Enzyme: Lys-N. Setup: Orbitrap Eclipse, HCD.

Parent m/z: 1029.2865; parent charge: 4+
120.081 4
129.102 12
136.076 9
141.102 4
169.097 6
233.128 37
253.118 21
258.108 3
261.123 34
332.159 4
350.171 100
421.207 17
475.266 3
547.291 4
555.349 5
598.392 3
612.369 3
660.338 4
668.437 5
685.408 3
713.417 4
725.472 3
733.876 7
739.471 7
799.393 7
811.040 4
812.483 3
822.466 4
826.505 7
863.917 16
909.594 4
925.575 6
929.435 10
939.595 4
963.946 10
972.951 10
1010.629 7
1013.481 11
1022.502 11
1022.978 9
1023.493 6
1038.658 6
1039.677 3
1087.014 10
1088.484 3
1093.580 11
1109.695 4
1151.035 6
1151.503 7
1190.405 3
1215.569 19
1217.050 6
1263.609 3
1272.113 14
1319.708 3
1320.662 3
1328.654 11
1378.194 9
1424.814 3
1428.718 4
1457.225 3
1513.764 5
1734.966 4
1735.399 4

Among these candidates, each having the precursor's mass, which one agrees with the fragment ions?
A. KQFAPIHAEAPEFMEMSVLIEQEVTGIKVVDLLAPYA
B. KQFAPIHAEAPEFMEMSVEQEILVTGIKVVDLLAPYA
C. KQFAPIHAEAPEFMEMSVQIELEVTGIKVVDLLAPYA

The answer is B.

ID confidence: secure
Ion assignments: b(2)-H2O^2+ 120.081 | immonium Y 136.076 | int(AP-CO) 141.102 | int(AP) 169.097 | int(PY-CO) 233.128 | y(2) 253.118 | int(EQ) 258.108 | int(PY) 261.123 | y(3)-H2O 332.159 | y(3) 350.171 | y(4) 421.207 | b(4) 475.266 | b(10)^2+ 547.291 | b(12)^2+ 660.338 | b(6) 685.408 | b(13)^2+ 733.876 | b(14)^2+ 799.393 | b(7) 822.466 | b(15)^2+ 863.917 | b(16)^2+ 929.435 | b(17)-H2O^2+ 963.946 | b(17)^2+ 972.951 | b(18)-H2O^2+ 1013.481 | b(18)^2+ 1022.502 | b(19)^2+ 1087.014 | b(10) 1093.580 | b(20)^2+ 1151.035 | b(21)^2+ 1215.569 | b(22)-NH3^2+ 1263.609 | b(22)^2+ 1272.113 | b(23)^2+ 1328.654 | b(24)^2+ 1378.194 | b(25)^2+ 1428.718 | b(26)^2+ 1457.225 | b(27)^2+ 1513.764